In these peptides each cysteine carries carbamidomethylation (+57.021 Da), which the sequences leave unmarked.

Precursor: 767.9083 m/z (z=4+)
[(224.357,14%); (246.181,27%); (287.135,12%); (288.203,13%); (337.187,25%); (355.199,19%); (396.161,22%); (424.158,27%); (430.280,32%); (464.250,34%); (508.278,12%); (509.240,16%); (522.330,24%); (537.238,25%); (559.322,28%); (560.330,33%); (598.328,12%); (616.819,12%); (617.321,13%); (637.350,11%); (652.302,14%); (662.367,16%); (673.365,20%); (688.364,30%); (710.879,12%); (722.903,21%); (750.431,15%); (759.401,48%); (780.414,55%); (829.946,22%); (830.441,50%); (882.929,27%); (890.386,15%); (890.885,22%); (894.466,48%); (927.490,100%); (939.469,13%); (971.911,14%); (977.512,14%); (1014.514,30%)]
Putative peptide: SAQVEHPDRLVLVDVEPGLSPAAEEAALR 0.99
Mods: none; Molecular formula: C133H218N38O45; Monoisotopic mass: 3067.5938 Da; Matched intensity: 60%; Cleavages seen: 16 of 28; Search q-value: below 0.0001; Measured neutral mass: 3067.604 Da
Matched peaks: {"287.14": "b3", "288.20": "y2", "355.20": "PGLS internal", "430.28": "y4", "464.25": "y9++", "559.32": "y5", "616.82": "b11++", "617.32": "b11++ iso1", "652.30": "b6", "673.37": "b12++", "688.36": "y6", "722.90": "b13++", "759.40": "y7", "780.41": "b14++", "829.95": "b15++", "830.44": "y8", "894.47": "b16++", "927.49": "y9", "1014.51": "y10"}

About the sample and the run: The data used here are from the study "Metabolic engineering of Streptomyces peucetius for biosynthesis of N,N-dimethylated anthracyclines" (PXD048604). organism=Streptomyces peucetius subsp. caesius. Cleavage enzyme: trypsin. Fragmentation: HCD; instrument: Q Exactive HF.